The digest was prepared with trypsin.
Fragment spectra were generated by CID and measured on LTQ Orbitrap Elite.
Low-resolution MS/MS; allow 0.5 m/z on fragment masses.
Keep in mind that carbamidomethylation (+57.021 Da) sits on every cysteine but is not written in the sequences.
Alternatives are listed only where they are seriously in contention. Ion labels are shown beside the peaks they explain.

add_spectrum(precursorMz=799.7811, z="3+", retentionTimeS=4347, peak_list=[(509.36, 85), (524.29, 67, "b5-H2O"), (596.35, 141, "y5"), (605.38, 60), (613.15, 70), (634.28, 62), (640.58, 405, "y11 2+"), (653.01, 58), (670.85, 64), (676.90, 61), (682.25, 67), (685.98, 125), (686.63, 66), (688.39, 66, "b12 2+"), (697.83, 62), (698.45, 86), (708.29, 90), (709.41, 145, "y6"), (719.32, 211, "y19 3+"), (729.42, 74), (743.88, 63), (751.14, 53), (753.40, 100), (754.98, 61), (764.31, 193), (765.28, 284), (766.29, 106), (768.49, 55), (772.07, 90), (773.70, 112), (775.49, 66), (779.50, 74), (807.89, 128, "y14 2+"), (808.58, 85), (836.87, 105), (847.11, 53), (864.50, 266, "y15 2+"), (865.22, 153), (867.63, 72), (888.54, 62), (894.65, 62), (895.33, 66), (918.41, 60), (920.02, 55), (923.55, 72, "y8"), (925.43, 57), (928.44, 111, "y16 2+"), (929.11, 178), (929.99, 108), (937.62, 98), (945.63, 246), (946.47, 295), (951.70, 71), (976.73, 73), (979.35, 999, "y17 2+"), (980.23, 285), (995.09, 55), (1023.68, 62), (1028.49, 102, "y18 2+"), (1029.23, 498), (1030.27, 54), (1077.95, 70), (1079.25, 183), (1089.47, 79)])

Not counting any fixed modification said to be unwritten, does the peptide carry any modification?
No modifications to list.

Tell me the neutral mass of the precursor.
From (m/z − 1.00728) × 3 we get 2396.321 Da.

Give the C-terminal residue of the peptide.
Arginine, i.e. R.

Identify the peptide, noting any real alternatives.
ELVVTQLGYDTRVTILGHVQR
Match confidence: 99%

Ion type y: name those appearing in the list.
y5, y6, y8, y11, y14, y15, y16, y17, y18 and y19.

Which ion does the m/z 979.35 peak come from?
The annotation at m/z 979.35 is y17 2+, which stands for the last 17 residues (TQLGYDTRVTILGHVQR), charge 2+.

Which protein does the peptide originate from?
ATP-dependent 6-phosphofructokinase, platelet type (PFKP, Q01813), residues 290 to 310.